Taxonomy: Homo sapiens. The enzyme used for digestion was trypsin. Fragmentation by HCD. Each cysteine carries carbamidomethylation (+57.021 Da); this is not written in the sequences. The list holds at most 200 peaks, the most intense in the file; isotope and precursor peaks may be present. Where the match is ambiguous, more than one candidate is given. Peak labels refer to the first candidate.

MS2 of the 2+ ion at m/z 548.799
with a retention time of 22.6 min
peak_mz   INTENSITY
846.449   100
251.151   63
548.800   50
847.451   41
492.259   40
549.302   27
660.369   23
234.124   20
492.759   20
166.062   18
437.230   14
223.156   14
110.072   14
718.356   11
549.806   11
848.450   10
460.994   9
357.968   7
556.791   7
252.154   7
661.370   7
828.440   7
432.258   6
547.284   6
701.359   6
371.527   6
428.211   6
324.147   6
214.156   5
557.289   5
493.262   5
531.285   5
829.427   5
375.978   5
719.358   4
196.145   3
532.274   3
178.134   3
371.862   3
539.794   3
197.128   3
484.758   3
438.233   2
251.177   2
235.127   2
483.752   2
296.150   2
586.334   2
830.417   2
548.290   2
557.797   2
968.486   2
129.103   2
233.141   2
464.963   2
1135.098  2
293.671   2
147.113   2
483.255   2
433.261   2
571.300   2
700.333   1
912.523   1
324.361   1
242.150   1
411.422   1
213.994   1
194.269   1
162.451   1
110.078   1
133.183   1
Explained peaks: 110.072 [imm(H)]; 129.103 [y1-H2O]; 147.113 [y1]; 223.156 [a2]; 233.141 [b2-H2O]; 251.151 [b2]; 252.154 [b2 iso1]; 296.150 [int HW-CO]; 324.147 [int HW]; 432.258 [y3]; 433.261 [y3 iso1]; 437.230 [b3]; 438.233 [b3 iso1]; 483.255 [y7-H2O^2]; 492.259 [y7^2]; 492.759 [y7^2 iso1]; 493.262 [y7^2 iso2]; 539.794 [prec-H2O^2]; 548.800 [prec^2]; 549.302 [prec^2 iso1]; 549.806 [prec^2 iso2]; 571.300 [int WIDR]; 660.369 [y5]; 661.370 [y5 iso1]; 828.440 [y6-H2O]; 829.427 [y6-NH3]; 846.449 [y6]; 847.451 [y6 iso1]; 848.450 [y6 iso2]
Assignment: LHWIDREK 0.99
PTMs: none
Elemental formula: C50H77N15O13
Theoretical neutral mass: 1095.5825 Da
Backbone bonds with an ion: 5 of 7
Source protein: Geranylgeranyl transferase type-2 subunit beta (RABGGTB, P53611)
Protein positions: 255-262
Protein's organism: Homo sapiens
Residues whose order the peaks leave open: I4-D5, R6-E7